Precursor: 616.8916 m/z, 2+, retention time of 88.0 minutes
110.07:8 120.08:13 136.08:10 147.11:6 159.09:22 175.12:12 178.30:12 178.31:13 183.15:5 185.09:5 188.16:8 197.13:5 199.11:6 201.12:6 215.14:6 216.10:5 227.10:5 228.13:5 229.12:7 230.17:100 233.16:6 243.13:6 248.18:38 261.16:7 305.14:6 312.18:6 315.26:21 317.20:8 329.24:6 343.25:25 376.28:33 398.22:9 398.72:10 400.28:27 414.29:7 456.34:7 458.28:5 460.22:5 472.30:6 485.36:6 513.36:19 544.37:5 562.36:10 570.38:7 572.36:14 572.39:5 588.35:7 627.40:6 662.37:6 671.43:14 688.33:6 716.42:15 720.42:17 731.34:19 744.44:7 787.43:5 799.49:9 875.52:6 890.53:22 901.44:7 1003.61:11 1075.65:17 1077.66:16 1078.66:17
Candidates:
1. [TMT6plex]-IGLGTWK[TMT6plex] [fairly high]
2. [TMT6plex]-LGLGTWK[TMT6plex] [very low]
Modified residues: a TMT 6/10/11-plex tag on the N-terminus and a TMT 6/10/11-plex tag on K7; Molecular formula: C53[13C]8H99N11[15N]2O13; Theoretical neutral mass: 1231.7694 Da; Bond coverage: 6 of 6; Measured neutral mass: 1231.769 Da; Order taken from the database: none
Identified fragments under the best match: 376.28 = y1 | 562.36 = y2 | 720.42 = y4 | 890.53 = y6 | 343.25 = b1 | 400.28 = b2 | 513.36 = b3 | 570.38 = b4 | 671.43 = b5 | 315.26 = a1 | 485.36 = a3 | 228.13 = internal-GLG | 159.09 = imm. W | 230.17 = cleaved tag

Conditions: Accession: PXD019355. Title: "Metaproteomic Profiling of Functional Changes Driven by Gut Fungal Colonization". Biological source: Mus musculus. Sample details: material: jejunal tissue. The digest was prepared with trypsin. The mass spectrometer used was Orbitrap Fusion Lumos, with HCD as the fragmentation method.